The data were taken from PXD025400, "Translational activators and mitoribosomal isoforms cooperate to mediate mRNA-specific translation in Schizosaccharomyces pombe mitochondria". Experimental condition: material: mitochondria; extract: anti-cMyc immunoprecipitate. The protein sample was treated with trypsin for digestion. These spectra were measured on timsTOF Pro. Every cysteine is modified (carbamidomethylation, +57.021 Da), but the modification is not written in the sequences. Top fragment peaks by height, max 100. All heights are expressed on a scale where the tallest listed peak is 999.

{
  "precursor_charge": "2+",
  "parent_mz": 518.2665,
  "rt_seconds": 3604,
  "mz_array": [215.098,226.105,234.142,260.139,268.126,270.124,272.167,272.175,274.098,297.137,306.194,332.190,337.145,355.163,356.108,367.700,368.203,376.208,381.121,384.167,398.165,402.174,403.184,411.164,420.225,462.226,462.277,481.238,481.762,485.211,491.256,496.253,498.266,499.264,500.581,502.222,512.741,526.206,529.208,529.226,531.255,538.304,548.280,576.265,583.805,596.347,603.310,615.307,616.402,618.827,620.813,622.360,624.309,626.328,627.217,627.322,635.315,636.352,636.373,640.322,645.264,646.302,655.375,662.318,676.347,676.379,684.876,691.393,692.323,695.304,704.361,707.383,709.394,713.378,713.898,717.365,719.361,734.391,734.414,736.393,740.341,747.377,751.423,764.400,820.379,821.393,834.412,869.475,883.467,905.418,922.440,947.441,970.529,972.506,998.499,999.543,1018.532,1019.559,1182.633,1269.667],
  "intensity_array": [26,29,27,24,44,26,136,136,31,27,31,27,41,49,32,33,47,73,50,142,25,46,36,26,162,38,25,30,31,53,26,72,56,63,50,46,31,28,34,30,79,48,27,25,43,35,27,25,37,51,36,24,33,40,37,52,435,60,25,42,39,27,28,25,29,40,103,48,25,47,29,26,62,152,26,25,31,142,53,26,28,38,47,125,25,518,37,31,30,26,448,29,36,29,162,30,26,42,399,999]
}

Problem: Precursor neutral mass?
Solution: The value is 1034.518 Da, the product of (m/z − 1.00728) and 2.

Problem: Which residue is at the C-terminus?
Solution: K, that is, lysine.

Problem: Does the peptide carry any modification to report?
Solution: No reportable modification.

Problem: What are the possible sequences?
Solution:
* LTWSQWSK	99%

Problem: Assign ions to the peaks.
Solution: 821.393 -> y6; 922.440 -> y7; 635.315 -> y5; 420.225 -> y3; 384.167 -> WSQ-H2O internal; 531.255 -> y4-NH3; 402.174 -> WSQ internal; 234.142 -> y2; 548.280 -> y4; 905.418 -> y7-NH3

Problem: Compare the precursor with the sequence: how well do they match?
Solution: Against the calculated m/z of 518.2665, the error is -0.1 ppm.

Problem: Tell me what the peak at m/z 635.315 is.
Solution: Ion: y5. m/z: 635.315. Corresponds to the last 5 residues (SQWSK), charge 1+.

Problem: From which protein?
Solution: CTP-dependent diacylglycerol kinase 1 (ptp4, P87170), residues 5 to 12.

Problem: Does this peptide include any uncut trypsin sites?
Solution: Zero.